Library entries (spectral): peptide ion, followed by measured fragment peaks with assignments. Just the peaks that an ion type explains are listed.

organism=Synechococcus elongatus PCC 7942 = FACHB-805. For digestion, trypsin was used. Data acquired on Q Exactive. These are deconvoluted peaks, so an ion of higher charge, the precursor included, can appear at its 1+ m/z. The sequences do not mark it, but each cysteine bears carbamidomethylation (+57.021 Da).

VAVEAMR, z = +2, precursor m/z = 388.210
143.118, 41 [a2]
158.092, 23 [y1-NH3]
171.112, 31 [b2]
175.119, 100 [y1]
377.196, 21 [y3]
506.240, 31 [y4]
605.307, 44 [y5]
676.346, 26 [y6]
Confidence: 98%

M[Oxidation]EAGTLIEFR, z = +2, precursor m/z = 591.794
120.081, 85 [imm. F]
175.119, 51 [y1]
213.087, 18 [b2-CH4SO]
249.090, 57 [a2]
259.075, 21 [b2-H2O]
277.083, 66 [b2]
284.125, 33 [b3-CH4SO]
322.187, 72 [y2]
348.122, 46 [b3]
451.232, 37 [y3]
564.312, 22 [y4]
677.400, 15 [y5]
835.463, 98 [y7]
906.503, 100 [y8]
Confidence: 99%

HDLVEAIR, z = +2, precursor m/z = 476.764
110.072, 100 [imm. H]
158.092, 3 [y1-NH3]
175.119, 22 [y1]
201.123, 4 [internal-DL-CO]
229.119, 3 [internal-DL]
253.093, 33 [b2]
271.176, 3 [y2-NH3]
348.166, 7 [b3-H2O]
359.242, 4 [y3]
366.177, 3 [b3]
488.283, 3 [y4]
587.351, 11 [y5]
700.436, 29 [y6]
815.461, 41 [y7]
Confidence: 99%